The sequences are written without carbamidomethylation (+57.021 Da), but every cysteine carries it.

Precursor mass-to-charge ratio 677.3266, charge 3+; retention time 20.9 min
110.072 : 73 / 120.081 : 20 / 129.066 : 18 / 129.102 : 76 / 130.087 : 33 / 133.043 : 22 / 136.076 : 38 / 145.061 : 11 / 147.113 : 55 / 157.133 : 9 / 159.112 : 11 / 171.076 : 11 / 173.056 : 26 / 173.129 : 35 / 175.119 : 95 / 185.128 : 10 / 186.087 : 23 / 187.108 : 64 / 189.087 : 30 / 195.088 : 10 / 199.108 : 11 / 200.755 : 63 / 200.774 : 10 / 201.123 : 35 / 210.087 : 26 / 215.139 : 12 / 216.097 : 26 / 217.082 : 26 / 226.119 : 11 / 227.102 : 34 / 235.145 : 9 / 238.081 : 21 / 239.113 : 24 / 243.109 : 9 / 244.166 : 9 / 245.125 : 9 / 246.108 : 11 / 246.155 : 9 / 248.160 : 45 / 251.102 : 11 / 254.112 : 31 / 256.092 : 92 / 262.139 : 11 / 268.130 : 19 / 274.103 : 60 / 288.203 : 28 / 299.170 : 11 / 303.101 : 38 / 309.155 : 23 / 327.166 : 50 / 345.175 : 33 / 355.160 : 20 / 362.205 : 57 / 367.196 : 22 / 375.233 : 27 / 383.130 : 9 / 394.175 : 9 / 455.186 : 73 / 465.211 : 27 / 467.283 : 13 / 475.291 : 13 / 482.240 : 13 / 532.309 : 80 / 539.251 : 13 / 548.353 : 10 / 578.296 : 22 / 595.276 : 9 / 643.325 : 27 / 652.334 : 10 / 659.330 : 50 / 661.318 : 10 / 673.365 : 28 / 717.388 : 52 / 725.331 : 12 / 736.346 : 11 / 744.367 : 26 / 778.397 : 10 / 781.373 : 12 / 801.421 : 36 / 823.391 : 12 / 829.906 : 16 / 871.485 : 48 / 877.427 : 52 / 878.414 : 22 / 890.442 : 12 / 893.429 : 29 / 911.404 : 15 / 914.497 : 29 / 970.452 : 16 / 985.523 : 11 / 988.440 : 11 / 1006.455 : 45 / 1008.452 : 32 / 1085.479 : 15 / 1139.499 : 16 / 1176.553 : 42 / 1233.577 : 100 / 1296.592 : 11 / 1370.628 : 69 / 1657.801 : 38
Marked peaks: y1 = 147.113; y2 = 248.160; y3 = 362.205; y4 = 475.291; y5 = 532.309; y7 = 717.388; y8 = 877.427; y9 = 1006.455; y11 = 1176.553; y12 = 1233.577; y13 = 1370.628; y14++ = 736.346; y16 = 1657.801; b2 = 173.056; b3 = 274.103; b10 = 911.404; y1-H2O = 129.102; y1-NH3 = 130.087; y3-NH3 = 345.175; y9-H2O = 988.440; b3-H2O = 256.092; b4-H2O = 355.160; a2 = 145.061; a3 = 246.108; internal-GQG = 243.109; internal-QGI = 299.170; imm. H = 110.072; imm. C(cam) = 133.043
Match: DGTVSVTHGGIECGQGINTK
Chance of being right: 99%
Mods: only the fixed ones
Monoisotopic mass: 2028.9535 Da
Precursor mass error: +2.2 ppm
Share of listed intensity explained: 41%
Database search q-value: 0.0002
From protein: Indole-3-acetaldehyde oxidase (LOC724933, A0A7M7IGD2)
Protein positions: 989-1008
Protein's organism: Apis mellifera
Measured neutral mass: 2028.958 Da
Order taken from the database: D1-G2, S5-V6, G14-Q15

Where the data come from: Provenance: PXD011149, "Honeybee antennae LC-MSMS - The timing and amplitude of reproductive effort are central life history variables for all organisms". Sample species: Apis mellifera. Digestion was done with trypsin. These spectra were measured on Q Exactive.